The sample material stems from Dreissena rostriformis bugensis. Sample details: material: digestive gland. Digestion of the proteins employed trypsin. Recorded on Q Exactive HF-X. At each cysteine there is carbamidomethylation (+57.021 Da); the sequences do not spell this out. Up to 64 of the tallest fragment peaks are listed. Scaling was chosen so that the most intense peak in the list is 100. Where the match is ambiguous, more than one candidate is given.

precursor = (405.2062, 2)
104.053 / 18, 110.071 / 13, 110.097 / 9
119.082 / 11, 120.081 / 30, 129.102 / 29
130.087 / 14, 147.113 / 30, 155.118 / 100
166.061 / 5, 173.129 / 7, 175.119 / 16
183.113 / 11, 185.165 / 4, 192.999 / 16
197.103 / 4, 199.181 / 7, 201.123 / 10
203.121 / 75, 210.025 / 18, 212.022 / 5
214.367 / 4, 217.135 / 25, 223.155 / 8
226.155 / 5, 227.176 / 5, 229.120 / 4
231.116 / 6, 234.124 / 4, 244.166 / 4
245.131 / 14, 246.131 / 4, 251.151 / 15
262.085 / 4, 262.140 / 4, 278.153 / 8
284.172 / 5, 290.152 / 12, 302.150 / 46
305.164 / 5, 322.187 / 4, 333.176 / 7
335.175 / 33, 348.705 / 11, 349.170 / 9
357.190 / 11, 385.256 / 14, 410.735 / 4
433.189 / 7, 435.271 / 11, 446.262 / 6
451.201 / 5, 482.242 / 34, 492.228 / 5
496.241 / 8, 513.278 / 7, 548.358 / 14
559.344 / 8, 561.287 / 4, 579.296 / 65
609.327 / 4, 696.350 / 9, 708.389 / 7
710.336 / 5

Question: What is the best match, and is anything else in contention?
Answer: VMPFGMK (almost certain, 99%)

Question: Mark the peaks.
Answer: imm(M) (104.053), imm(F) (120.081), y1-H2O+ (129.102), y1-NH3+ (130.087), y1+ (147.113), a2+ (203.121), b2+ (231.116), y2+ (278.153), y5++ (290.152), int(PFG) (302.150), y3+ (335.175), int(MPFG) (433.189), y4+ (482.242), y5+ (579.296), y6+ (710.336)

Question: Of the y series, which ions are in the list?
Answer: y1, y2, y3, y4, y5 and y6.